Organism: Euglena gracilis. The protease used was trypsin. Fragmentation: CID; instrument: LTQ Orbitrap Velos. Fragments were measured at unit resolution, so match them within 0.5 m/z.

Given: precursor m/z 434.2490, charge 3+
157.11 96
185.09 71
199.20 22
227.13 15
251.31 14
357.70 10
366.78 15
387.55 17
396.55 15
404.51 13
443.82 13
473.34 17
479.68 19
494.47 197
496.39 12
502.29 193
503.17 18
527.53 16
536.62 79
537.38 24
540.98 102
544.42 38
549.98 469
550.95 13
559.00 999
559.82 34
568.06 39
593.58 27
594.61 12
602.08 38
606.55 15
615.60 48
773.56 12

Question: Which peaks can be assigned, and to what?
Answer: 157.11 a2, 185.09 b2, 494.47 y8++, 549.98 y9-H2O++, 559.00 y9++, 615.60 y10++

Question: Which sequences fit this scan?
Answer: ALETLNYHVIK (confidence 0.99)